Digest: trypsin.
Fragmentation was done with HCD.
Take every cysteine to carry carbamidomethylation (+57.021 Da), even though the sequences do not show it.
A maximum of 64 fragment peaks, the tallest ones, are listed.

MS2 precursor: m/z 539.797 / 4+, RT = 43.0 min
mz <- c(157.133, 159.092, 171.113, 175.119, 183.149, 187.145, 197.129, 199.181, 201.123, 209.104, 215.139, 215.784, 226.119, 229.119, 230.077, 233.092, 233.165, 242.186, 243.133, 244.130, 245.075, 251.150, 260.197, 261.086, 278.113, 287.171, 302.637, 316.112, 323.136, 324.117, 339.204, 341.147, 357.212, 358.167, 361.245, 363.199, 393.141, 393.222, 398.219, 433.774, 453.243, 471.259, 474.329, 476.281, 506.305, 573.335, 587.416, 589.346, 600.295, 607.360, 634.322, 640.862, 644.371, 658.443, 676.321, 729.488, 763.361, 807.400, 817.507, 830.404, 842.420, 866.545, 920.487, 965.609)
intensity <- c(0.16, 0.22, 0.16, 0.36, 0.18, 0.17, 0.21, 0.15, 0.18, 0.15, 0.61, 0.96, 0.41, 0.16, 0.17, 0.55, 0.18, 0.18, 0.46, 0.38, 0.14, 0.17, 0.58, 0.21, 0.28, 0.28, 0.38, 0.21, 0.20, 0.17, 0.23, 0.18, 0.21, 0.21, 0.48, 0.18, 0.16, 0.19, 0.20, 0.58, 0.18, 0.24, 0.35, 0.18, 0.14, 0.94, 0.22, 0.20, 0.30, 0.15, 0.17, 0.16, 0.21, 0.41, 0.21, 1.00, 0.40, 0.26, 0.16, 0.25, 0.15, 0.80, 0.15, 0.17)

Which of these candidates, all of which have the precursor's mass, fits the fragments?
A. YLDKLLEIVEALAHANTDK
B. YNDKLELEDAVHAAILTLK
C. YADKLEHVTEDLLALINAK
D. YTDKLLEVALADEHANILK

Option B. Matched ions (b and y): 1 for A, 14 for B, 0 for C and 2 for D.

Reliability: 99%
Marked peaks:
* 242.186 = y2-H2O
* 260.197 = y2
* 261.086 = b2-NH3
* 278.113 = b2
* 316.112 = int(EDA)
* 357.212 = int(DKL)
* 361.245 = y3
* 393.141 = b3
* 393.222 = int(HAAI)
* 433.774 = y8(2+)
* 471.259 = int(NDKL)
* 474.329 = y4
* 587.416 = y5
* 634.322 = b5
* 640.862 = y12(2+)
* 658.443 = y6
* 729.488 = y7
* 763.361 = b6
* 866.545 = y8
* 965.609 = y9